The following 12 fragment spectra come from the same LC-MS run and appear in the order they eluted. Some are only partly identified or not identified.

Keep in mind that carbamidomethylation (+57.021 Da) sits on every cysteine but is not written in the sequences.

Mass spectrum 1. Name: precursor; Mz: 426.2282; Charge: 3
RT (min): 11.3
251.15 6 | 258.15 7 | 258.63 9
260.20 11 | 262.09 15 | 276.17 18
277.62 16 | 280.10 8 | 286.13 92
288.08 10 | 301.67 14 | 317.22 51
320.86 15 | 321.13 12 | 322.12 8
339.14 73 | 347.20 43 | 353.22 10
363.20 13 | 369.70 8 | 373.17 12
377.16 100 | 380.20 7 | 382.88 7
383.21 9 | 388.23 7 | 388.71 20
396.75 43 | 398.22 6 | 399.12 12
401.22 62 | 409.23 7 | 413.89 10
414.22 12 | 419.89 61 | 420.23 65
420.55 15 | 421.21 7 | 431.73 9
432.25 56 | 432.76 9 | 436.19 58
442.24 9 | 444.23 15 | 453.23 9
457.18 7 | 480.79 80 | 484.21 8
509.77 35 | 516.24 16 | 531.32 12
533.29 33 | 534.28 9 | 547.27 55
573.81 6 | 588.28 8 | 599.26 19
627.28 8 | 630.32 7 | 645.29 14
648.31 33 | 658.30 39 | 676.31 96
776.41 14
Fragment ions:
y_2+ +TR	276.17
y_3+ +A	347.20
y_4+ +W	533.29
y_5+ +D	648.31
y_6+ +K	776.41
y_6++	388.71
y_7++ +E	453.23
y_8++ +L	509.77
y_9++ +K	573.81
y_9+++	382.88
b_2+ +EK	258.15
y_4-NH3++	258.63
y_6-NH3++	380.20
y_7-H2O++	444.23
b_3-H2O+	353.22
b_6-H2O++	363.20
precursor-H2O+++	419.89
precursor-NH3+++	420.23
internal EKD	373.17
Interpretation: EKLEKDWATR as its M+1 isotope (prob. 0.99)
Backbone bonds with an ion: 8 of 9; From protein: Kinetoplast-associated protein (MXAN_2297, Q1DA05); Position in protein: 206-215

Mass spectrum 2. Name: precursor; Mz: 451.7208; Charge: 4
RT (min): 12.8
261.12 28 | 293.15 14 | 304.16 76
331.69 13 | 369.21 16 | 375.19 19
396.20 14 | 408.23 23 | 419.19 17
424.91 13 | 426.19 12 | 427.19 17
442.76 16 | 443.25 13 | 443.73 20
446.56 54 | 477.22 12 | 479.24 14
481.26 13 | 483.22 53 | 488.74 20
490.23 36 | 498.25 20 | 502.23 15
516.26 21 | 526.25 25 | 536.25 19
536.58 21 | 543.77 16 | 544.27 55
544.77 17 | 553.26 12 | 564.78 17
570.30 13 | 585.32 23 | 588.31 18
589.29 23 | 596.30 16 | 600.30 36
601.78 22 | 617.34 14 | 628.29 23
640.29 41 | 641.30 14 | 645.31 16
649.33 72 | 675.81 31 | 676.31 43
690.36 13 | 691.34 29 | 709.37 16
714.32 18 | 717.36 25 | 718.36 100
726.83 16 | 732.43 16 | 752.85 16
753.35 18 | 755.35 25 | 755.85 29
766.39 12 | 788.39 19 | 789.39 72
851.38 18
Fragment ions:
y_4+	498.25
y_6+ +TD	714.32
y_7+ +H	851.38
y_7++	426.19
y_11++	640.29
y_12++ +A	675.81
y_13+++ +P	483.22
y_14++ +G	752.85
y_14+++	502.23
b_12++	596.30
y_12++ isotope	676.31
y_14++ isotope	753.35
Interpretation: TVVGPAGEEIHTDEHGR (prob. 0.99)
Precursor error: -0.4 ppm; Backbone bonds with an ion: 8 of 16; From protein: Rhs element Vgr family protein (MXAN_5573, Q1D0W1); Position in protein: 374-390

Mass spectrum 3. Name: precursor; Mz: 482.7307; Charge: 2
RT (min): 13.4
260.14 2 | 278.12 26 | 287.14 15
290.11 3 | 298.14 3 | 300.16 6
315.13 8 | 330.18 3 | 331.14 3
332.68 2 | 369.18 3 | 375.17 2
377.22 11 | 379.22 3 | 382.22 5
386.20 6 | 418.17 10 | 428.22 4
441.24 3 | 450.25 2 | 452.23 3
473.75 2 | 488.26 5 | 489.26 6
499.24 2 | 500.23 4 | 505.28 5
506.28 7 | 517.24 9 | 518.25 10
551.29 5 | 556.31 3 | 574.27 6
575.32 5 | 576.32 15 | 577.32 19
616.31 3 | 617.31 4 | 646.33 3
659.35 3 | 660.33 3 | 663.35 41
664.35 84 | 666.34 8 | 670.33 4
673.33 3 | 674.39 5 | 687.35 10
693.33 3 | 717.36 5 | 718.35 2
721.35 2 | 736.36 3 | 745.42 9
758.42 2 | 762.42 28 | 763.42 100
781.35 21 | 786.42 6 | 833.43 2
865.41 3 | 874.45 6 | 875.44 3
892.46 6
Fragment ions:
y_2+ +VC	278.12
y_7+	833.43
b_2+ +MK	260.14
b_3+ +D	375.17
b_5+ +QA	574.27
b_6+ +I	687.35
b_7+ +V	786.42
b_6-NH3+	670.33
a_6+	659.35
a_7+	758.42
Interpretation: MKDQAIVC (prob. 0.85); or another sequence or form (prob. 0.15)
Precursor error: -5.1 ppm; Backbone bonds with an ion: 6 of 7; From protein: Adenosylhomocysteinase (ahcY, Q1CY84); Position in protein: 335-342

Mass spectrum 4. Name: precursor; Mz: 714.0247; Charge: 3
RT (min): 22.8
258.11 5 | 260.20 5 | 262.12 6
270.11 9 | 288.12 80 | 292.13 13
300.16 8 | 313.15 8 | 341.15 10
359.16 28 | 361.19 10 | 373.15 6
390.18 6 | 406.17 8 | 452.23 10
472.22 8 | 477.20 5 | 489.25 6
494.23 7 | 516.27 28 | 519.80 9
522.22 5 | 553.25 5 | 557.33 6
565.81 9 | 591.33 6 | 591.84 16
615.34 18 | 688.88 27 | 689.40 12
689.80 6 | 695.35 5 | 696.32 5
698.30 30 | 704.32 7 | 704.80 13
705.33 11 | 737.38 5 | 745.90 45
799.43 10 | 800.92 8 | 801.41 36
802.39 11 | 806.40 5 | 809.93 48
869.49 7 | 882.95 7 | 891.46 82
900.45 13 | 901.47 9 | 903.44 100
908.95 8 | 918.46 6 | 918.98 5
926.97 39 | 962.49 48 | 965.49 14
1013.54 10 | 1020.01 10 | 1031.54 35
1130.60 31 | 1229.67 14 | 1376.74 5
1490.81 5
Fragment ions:
y_7+	806.40
y_8+ +P	903.44
y_8++	452.23
y_9+ +K	1031.54
y_9++	516.27
y_10+ +V	1130.60
y_10++	565.81
y_11+ +V	1229.67
y_11++	615.34
y_12+ +F	1376.74
y_12++	688.88
y_13++ +N	745.90
y_14++ +Q	809.93
y_15++ +Y	891.46
y_16++ +A	926.97
y_17++ +A	962.49
y_18++ +D	1020.01
b_3+ +TDA	288.12
b_4+ +A	359.16
b_5+ +Y	522.22
y_13-NH3++	737.38
y_14-NH3++	801.41
y_15-NH3++	882.95
y_16-NH3++	918.46
b_3-H2O+	270.11
b_4-H2O+	341.15
a_5+	494.23
internal DAA	258.11
internal NF	262.12
internal YQ	292.13
internal NFV	361.19
internal YQN	406.17
internal QNFV	489.25
Interpretation: TDAAYQNFVVKPNAQNFGR (prob. 0.99)
Precursor error: +1.2 ppm; Backbone bonds with an ion: 12 of 18; From protein: Lipoprotein (MXAN_7089, Q1CWM1); Position in protein: 74-92

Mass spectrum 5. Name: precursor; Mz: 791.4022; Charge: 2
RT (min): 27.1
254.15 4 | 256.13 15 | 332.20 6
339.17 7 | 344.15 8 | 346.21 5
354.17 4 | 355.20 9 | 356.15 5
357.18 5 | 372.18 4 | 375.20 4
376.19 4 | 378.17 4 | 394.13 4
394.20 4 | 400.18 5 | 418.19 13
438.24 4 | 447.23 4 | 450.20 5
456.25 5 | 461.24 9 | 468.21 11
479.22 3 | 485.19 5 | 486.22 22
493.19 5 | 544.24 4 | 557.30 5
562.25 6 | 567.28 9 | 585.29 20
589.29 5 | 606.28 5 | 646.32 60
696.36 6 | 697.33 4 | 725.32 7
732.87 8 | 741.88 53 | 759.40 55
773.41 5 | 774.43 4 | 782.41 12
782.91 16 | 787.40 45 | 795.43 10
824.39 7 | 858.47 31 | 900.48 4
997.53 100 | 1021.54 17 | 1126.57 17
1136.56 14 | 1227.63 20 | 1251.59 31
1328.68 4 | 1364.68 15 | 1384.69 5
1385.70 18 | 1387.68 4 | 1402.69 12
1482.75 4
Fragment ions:
y_3+ +EAR	375.20
y_7+	787.40
y_8+ +I	900.48
y_9+ +P	997.53
y_10+ +E	1126.57
y_11+ +T	1227.63
y_12+ +T	1328.68
y_13+ +G	1385.70
y_14+ +P	1482.75
y_14++	741.88
b_3+ +VPG	254.15
b_4+ +T	355.20
b_5+ +T	456.25
b_6+ +E	585.29
b_8+ +PI	795.43
y_14-H2O++	732.87
b_5-H2O+	438.24
b_6-H2O+	567.28
a_6+	557.30
precursor-H2O++	782.41
internal PGT	256.13
internal PGTT	357.18
internal PGTTE	486.22
precursor-H2O++ isotope	782.91
Interpretation: VPGTTEPIPSVEEAR (prob. 0.90)
Precursor error: -9.3 ppm; Backbone bonds with an ion: 9 of 14; From protein: Propionyl-CoA carboxylase, alpha subunit (pccA, Q1DDA2); Position in protein: 133-147

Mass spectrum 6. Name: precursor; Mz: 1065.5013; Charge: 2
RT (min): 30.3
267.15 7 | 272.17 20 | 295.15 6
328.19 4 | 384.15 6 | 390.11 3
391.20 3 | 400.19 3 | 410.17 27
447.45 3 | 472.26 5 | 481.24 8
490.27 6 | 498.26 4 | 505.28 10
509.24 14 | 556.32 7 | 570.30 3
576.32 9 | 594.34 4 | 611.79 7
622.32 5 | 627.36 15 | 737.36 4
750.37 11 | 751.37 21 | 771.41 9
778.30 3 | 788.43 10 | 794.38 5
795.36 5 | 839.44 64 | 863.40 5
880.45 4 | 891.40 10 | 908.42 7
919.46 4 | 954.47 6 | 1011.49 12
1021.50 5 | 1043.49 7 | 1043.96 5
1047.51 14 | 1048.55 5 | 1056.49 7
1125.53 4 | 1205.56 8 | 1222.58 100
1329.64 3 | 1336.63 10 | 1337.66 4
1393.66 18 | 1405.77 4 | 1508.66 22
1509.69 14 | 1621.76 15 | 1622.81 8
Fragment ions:
y_2+ +PR	272.17
y_5+ +GNL	556.32
y_6+ +A	627.36
y_8+ +PD	839.44
y_9+ +D	954.47
y_10+ +G	1011.49
y_11+ +N	1125.53
y_12+ +P	1222.58
y_12++	611.79
y_13+ +N	1336.63
y_14+ +G	1393.66
y_15+ +D	1508.66
y_16+ +L	1621.76
b_2+ +FF	295.15
b_3+ +D	410.17
b_4+ +V	509.24
b_5+ +L	622.32
b_6+ +D	737.36
b_7+ +G	794.38
b_8+ +N	908.42
y_12-NH3+	1205.56
b_8-NH3+	891.40
a_2+	267.15
a_4+	481.24
precursor-H2O++	1056.49
internal DVL	328.19
internal DGNP	384.15
internal LDGN	400.19
Interpretation: FFDVLDGNPNGDPDAGNLPR (prob. 0.99)
Precursor error: +3.1 ppm; Backbone bonds with an ion: 14 of 19; From protein: CRISPR-associated protein, Csd3 family (csd3, Q1CWU3); Position in protein: 13-32

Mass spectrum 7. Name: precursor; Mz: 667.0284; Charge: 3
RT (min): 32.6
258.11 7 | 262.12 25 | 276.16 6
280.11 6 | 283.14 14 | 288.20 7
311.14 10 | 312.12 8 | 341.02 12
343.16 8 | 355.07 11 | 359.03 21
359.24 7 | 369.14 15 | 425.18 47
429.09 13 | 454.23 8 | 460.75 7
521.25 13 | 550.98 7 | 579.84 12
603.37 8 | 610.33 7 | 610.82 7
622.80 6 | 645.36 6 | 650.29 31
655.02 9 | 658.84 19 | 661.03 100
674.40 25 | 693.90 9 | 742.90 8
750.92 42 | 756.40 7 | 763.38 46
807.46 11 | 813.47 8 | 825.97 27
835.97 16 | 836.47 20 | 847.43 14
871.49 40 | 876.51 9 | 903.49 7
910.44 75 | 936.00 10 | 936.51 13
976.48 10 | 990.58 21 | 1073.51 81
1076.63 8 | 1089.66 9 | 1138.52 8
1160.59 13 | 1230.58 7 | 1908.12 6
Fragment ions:
y_2+ +IR	288.20
y_5+ +AML	603.37
y_6+ +A	674.40
y_10++	579.84
y_12++ +LD	693.90
y_13++ +N	750.92
y_14++ +I	807.46
y_15++ +G	835.97
y_16++ +A	871.49
y_17++ +E	936.00
b_2+ +QE	258.11
b_3-H2O+	311.14
b_3-NH3+	312.12
b_4-NH3+	369.14
b_16-H2O++	847.43
precursor-H2O+++	661.03
y_15++ isotope	836.47
Interpretation: QEAGINLDRNTLAAMLIR (prob. 0.99)
Precursor error: -2.3 ppm; Backbone bonds with an ion: 10 of 17; From protein: Bifunctional ligase/repressor BirA (birA, P06709); Position in protein: 227-244

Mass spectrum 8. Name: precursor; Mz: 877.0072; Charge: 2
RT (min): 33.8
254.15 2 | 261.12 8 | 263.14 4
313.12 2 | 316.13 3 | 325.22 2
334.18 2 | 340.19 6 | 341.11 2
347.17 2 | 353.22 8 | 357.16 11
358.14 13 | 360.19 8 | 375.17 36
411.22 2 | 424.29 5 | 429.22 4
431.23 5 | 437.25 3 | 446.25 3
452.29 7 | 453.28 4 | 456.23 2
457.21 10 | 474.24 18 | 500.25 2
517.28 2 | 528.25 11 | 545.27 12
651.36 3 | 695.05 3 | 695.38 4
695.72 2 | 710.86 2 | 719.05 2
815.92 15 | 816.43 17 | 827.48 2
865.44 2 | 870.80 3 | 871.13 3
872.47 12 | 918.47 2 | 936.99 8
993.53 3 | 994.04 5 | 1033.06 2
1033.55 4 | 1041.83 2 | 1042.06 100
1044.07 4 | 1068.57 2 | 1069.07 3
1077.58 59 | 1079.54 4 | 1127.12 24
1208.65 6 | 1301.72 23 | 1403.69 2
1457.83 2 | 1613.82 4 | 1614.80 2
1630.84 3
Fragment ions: none
Interpretation: none found

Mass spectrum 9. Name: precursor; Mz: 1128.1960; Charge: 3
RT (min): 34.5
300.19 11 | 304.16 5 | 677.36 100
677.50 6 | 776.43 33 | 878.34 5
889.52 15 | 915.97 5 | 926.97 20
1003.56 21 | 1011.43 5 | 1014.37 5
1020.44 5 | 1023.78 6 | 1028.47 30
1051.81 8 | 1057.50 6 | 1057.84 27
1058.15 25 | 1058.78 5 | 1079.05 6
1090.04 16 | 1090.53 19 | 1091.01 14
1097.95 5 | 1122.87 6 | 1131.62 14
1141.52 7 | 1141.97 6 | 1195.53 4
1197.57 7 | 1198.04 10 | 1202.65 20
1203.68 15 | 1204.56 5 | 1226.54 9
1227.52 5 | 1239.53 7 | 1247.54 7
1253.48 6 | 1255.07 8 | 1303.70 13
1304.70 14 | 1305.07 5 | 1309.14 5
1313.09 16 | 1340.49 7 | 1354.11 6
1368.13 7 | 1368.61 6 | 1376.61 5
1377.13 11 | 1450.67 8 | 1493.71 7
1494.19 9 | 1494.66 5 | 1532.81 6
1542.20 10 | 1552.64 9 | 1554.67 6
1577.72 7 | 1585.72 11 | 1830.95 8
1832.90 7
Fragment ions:
y_2+ +ER	304.16
y_5+ +PYL	677.36
y_6+ +V	776.43
y_7+ +L	889.52
y_8+ +N	1003.56
y_9+ +Q	1131.62
y_10+ +A	1202.65
y_11+ +T	1303.70
y_16+	1830.95
y_16++	915.97
y_22++	1197.57
y_23++ +D	1255.07
y_25++ +QD	1376.61
y_28++ +PSF	1542.20
y_29++ +S	1585.72
b_3+ +LVS	300.19
b_12+	1204.56
b_15+ +PND[+21.9819]	1552.64
b_10-H2O+	1028.47
y_11+ isotope	1304.70
Interpretation: LVSPSFQDDGGTPNDPSDDLTAQNLVPYLER + a sodium ion in place of a proton (+21.982 Da) (site open) (prob. 0.90)
From protein: Lipoprotein (MXAN_2525, Q1D9C9); Position in protein: 58-88

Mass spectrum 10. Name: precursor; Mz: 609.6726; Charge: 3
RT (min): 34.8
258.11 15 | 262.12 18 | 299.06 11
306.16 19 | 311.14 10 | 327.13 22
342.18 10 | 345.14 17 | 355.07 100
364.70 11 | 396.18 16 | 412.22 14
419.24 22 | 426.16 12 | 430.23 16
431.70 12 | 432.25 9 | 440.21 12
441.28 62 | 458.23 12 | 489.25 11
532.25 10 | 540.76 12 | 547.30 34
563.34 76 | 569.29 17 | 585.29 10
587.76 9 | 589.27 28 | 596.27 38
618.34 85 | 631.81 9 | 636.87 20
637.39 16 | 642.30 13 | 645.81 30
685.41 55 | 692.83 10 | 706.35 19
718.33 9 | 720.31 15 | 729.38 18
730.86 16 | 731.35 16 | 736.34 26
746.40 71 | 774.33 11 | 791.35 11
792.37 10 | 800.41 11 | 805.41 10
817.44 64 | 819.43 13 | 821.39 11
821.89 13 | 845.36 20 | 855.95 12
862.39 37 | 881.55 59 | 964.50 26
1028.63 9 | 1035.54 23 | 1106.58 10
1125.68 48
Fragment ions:
y_8+	881.55
y_8++	441.28
y_9+ +F	1028.63
y_10+ +P	1125.68
y_10++	563.34
y_11++ +F	636.87
y_12++ +P	685.41
b_3+ +AAD	258.11
b_4+ +S	345.14
b_5+ +L	458.23
y_3-NH3+	342.18
b_4-H2O+	327.13
b_5-H2O+	440.21
a_5+	430.23
internal PFPF	489.25
Interpretation: AADSLPFPFPVVVKPSR (prob. 0.90)
Precursor error: -7.2 ppm; Backbone bonds with an ion: 7 of 16; From protein: D-alanine--D-alanine ligase (ddl, Q1D0T3); Position in protein: 139-155

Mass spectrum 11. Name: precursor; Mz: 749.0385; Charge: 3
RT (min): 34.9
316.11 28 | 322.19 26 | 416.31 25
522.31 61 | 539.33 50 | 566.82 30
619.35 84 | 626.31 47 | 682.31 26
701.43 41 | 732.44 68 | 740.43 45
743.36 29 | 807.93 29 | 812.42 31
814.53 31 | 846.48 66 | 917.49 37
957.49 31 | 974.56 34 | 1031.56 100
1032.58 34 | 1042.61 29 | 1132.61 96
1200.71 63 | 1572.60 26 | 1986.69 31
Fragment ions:
y_5+	619.35
y_6+ +I	732.44
y_7+ +N	846.48
y_9+ +GQ	1031.56
y_10+ +T	1132.61
b_3+ +ADE	316.11
precursor-NH3+++	743.36
Interpretation: ADEPTANLDSVTGQNIIDLMK (prob. 0.90)
Precursor error: -0.3 ppm; Backbone bonds with an ion: 6 of 20; From protein: ABC transporter, ATP-binding protein (MXAN_2430, Q1D9M3); Position in protein: 175-195

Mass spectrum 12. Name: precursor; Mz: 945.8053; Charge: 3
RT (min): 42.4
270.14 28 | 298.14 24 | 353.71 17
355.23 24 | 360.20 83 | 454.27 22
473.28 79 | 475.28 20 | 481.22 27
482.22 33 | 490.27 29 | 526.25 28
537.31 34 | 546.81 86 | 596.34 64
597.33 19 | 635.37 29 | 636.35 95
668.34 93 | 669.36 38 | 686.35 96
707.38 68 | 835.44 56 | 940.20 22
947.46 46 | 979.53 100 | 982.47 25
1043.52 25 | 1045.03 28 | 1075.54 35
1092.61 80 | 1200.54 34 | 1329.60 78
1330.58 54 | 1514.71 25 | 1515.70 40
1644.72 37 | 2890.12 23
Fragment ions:
y_3+ +NAR	360.20
y_4+ +L	473.28
y_5+ +Y	636.35
y_6+ +A	707.38
y_7+ +Q	835.44
y_8+ +M[+15.9949]	982.47
y_9+ +W[+31.9898]	1200.54
y_10+ +E	1329.60
y_12+ +SV	1515.70
y_13+ +E	1644.72
y_18++	1075.54
b_3+ +TPA	270.14
b_5+ +LA	454.27
b_7+ +TM	686.35
b_10+ +PPV	979.53
b_11+ +L	1092.61
b_6-H2O+	537.31
b_7-H2O+	668.34
Interpretation: TPALATMPPVLVESVEW[+31.9898]M[+15.9949]QAYLNAR (prob. 0.90)
Precursor error: -1.5 ppm; Backbone bonds with an ion: 15 of 24; From protein: Uncharacterized protein (MXAN_2454, Q1D9J9); Position in protein: 86-110

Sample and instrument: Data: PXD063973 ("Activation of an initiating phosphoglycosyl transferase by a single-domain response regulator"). Sample: Myxococcus xanthus DK 1622. Sample conditions: strain: DK1622 background; material: cells. For digestion, trypsin was used. Mass spectrometer Orbitrap Exploris 480, fragmentation HCD.